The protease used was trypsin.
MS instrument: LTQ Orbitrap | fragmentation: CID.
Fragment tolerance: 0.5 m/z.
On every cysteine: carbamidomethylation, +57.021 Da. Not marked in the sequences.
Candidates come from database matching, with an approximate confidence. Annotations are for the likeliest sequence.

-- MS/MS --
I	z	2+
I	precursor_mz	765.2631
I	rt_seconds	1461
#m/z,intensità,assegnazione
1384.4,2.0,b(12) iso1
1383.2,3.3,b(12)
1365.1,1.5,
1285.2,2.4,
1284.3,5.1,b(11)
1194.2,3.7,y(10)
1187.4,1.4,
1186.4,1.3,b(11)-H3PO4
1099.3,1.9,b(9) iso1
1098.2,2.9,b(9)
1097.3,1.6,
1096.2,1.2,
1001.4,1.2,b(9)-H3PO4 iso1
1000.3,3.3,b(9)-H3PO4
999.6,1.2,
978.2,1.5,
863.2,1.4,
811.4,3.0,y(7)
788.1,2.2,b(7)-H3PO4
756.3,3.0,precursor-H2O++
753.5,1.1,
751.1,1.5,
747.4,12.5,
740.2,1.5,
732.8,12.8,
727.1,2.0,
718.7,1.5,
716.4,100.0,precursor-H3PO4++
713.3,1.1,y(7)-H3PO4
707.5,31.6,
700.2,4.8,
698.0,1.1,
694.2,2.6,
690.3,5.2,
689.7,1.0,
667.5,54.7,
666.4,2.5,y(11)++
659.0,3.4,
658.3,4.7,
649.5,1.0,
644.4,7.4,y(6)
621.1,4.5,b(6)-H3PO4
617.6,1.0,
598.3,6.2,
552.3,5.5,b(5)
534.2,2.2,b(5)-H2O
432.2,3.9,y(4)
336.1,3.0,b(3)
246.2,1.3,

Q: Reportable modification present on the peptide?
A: Yes: cyclisation to pyroglutamate on the N-terminus, phosphorylation on S6 and phosphorylation on S7.

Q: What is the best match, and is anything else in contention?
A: [-17.0265]-QSHSES[+79.9663]S[+79.9663]PDGEVK (confidence 0.95)

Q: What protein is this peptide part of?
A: Serine/arginine repetitive matrix protein 2 (Srrm2, Q8BTI8), residues 845 to 857.

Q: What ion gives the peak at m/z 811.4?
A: Ion y(7) is the peak at m/z 811.4: the last 7 residues (SPDGEVK), charge 1+.